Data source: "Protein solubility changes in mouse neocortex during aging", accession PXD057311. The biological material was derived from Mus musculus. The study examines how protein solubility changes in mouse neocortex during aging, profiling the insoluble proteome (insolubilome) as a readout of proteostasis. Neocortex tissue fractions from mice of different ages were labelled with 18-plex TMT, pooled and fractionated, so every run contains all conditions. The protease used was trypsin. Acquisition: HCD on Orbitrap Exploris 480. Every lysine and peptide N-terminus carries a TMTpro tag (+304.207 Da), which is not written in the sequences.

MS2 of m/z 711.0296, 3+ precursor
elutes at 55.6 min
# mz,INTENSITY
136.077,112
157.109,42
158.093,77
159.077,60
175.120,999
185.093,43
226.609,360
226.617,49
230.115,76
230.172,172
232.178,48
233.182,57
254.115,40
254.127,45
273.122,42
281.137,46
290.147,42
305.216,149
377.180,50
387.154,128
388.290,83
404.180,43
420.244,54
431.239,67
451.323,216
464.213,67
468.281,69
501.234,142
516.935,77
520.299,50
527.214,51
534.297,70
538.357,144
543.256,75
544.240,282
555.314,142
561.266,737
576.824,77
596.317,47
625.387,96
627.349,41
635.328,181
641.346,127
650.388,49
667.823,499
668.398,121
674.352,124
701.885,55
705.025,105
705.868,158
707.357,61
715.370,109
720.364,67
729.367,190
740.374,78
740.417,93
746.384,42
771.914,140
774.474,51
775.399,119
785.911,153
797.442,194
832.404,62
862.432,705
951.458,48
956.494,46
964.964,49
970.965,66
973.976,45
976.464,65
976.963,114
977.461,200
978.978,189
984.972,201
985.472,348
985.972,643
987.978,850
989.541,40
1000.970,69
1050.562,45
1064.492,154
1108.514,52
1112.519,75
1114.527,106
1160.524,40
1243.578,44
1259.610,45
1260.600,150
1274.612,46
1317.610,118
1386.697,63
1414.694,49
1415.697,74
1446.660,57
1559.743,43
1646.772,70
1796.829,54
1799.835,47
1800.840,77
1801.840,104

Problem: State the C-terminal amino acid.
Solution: R, arginine.

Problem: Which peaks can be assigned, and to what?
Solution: 175.120 y_1 | 290.147 y_2 | 377.180 y_3 | 464.213 y_4 | 561.266 y_5 | 281.137 y_5++ | 674.352 y_6 | 775.399 y_7 | 862.432 y_8 | 977.461 y_9 | 1064.492 y_10 | 667.823 y_13++ | 832.404 y_16++ | 468.281 b_1 | 555.314 b_2 | 668.398 b_3 | 797.442 b_4 | 534.297 b_7++ | 635.328 b_9++ | 729.367 b_11++ | 785.911 b_12++ | 978.978 b_16++ | 157.109 y_1-H2O | 158.093 y_1-NH3 | 273.122 y_2-NH3 | 543.256 y_5-H2O | 544.240 y_5-NH3 | 1259.610 y_12-H2O | 1260.600 y_12-NH3 | 1317.610 y_13-NH3 | 1446.660 y_14-NH3 | 1559.743 y_15-NH3 | 1646.772 y_16-NH3 | 650.388 b_3-H2O | 1050.562 b_7-NH3 | 720.364 b_11-H2O++ | 705.025 precursor-H2O+++ | 185.093 int. PS | 387.154 int. PSSD | 136.077 immonium Y | 305.216 cleaved tag

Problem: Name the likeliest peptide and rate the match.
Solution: YSLEGGRSDSTIPSSDR, probability 99%

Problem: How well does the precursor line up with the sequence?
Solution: +7.3 ppm, based on a calculated m/z of 711.0244.

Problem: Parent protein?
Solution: Isoform 2 of Ankyrin-2 (Ank2, Q8C8R3-2), residues 885 to 901.